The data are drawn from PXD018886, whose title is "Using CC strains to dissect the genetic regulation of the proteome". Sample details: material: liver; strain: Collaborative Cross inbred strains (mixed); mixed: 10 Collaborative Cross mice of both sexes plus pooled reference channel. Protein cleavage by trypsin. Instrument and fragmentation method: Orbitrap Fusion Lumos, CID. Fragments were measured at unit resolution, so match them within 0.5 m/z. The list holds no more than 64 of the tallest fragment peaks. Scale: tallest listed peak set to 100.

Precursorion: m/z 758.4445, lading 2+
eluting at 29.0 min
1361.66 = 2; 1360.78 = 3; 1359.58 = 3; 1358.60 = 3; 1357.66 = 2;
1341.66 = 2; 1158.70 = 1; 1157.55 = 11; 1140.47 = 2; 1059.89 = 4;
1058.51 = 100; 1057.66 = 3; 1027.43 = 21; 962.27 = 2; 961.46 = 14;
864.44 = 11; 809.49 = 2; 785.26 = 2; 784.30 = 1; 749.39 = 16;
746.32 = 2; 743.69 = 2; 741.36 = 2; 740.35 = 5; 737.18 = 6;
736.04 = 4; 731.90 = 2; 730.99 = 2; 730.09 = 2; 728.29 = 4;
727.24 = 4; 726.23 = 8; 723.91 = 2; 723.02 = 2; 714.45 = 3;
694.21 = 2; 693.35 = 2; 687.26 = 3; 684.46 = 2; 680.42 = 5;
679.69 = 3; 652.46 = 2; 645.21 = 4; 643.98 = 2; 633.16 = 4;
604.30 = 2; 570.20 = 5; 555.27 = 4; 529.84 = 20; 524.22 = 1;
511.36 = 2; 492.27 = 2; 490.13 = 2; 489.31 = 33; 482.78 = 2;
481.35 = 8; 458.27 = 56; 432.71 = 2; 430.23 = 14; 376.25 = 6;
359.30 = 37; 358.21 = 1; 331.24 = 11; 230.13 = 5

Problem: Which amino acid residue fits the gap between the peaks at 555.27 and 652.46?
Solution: The distance between the peaks is 97.19, which fits the residue mass of proline (P), 97.05.

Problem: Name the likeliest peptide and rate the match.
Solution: (+229.16)-EVPPPYDIK(+229.16)
Confidence: 99%

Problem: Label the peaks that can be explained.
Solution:
y7	1058.51
b2	458.27
b1	359.30
y2	489.31
b7	1027.43
y7++	529.84
a2	430.23
y6	961.46
y5	864.44
y8	1157.55
a1	331.24
y6++	481.35
y1	376.25
b3	555.27
b4	652.46
y3	604.30
y6 13C	962.27
y5++	432.71
y2 13C	490.13
b8	1140.47
y8 13C	1158.70

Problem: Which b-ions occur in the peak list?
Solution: b1, b2, b3, b4, b7 and b8.

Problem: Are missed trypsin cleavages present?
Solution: None.

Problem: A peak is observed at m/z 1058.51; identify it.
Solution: The annotation at m/z 1058.51 is y7, which stands for the last 7 residues (PPPYDIK), charge 1+.

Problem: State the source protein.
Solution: E3 ubiquitin-protein ligase RBBP6 (Rbbp6, P97868), residues 802 to 810.